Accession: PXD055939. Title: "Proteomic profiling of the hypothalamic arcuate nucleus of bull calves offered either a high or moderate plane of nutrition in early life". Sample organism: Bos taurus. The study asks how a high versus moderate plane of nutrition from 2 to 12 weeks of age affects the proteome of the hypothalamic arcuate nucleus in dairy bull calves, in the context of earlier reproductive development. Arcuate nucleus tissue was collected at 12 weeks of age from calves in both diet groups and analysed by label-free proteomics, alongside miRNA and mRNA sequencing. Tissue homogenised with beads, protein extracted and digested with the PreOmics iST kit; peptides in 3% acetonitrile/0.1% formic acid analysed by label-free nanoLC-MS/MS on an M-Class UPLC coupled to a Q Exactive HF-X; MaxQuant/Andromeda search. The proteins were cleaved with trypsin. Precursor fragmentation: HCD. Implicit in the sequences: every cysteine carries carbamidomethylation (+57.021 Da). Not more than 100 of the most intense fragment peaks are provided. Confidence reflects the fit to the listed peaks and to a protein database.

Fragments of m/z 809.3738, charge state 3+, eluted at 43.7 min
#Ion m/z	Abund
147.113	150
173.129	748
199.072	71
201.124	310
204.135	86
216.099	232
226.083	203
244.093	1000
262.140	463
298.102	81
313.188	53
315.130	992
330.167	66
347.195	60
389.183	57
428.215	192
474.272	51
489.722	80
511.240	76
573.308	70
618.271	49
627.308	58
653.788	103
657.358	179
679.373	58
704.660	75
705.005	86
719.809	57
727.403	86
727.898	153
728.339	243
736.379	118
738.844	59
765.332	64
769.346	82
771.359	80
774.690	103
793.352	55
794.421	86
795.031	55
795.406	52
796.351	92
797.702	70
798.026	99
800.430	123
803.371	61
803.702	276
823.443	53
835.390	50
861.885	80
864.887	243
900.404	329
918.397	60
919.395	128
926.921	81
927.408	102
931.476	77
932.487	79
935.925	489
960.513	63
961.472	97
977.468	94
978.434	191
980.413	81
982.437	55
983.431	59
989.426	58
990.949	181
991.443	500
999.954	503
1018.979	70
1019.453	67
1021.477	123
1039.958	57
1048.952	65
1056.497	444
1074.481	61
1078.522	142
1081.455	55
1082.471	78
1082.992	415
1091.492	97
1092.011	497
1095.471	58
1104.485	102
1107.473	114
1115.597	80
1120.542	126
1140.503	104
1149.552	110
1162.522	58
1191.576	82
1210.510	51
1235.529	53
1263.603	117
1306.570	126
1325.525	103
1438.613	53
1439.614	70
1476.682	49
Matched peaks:
147.113  y1
262.140  y2
978.434  y8
489.722  y8++
1107.473  y9
1235.529  y10
618.271  y10++
1306.570  y11
653.788  y11++
1476.682  y13
738.844  y13++
796.351  y14++
864.887  y15++
900.404  y16++
935.925  y17++
999.954  y18++
1056.497  y19++
704.660  y19+++
1092.011  y20++
771.359  y21+++
244.093  b2
315.130  b3
428.215  b4
627.308  b6
1021.477  b10
511.240  b10++
1120.542  b11
1191.576  b12
1082.992  b20++
1140.503  b21++
926.921  y17-H2O++
927.408  y17-NH3++
990.949  y18-H2O++
991.443  y18-NH3++
226.083  b2-H2O
298.102  b3-NH3
1074.481  b20-NH3++
216.099  a2
803.371  prec-H2O+++
803.702  prec-NH3+++
313.188  AIQ internal
Hits:
  NEAIQAAHDAVAQEGQ(+0.98)CRVDDK | more likely than not, 65%
  something unlisted | less likely, 35%
Precursor neutral mass: 2425.100 Da